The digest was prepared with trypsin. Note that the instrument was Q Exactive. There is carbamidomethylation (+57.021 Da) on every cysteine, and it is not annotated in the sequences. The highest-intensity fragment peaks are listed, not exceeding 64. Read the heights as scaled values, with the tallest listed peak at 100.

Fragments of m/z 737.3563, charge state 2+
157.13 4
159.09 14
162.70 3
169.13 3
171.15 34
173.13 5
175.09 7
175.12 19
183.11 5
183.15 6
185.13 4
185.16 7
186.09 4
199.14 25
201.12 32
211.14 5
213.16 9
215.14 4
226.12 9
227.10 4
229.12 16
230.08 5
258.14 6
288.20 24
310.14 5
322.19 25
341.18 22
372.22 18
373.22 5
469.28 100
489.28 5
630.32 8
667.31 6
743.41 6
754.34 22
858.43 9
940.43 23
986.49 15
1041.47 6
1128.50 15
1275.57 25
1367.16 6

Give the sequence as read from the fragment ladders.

Charge 2+ and m/z 737.3563 put the neutral mass of the precursor at 1472.698 Da.

y ladder as read from the C-terminus, with water plus a proton (19.018) as the base:
y1 175.12: +156.10 = R
y2 322.19: +147.07 = F
y? 667.31: +345.12 = unidentified residues
y? 754.34: +87.03 = S
y? 940.43: +186.09 = W
y? 1041.47: +101.04 = T
y? 1128.50: +87.03 = S
y? 1275.57: +147.07 = F
The last y ion falls 198.14 short of MH+, which corresponds to tentatively V + V

Partial sequence: [gap 198.14]FSTWS[gap 345.12]FR.

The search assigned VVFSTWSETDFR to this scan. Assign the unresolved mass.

Gap 198.14 -> VV (198.137)
Gap 345.12 -> ETD (345.117)
The peptide's calculated mass is 1472.694 Da.

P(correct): 99%
Marked peaks: 159.09 (W immonium) | 171.15 (a2+) | 175.12 (y1+) | 199.14 (b2+) | 322.19 (y2+) | 667.31 (y5+) | 754.34 (y6+) | 940.43 (y7+) | 1041.47 (y8+) | 1128.50 (y9+) | 1275.57 (y10+)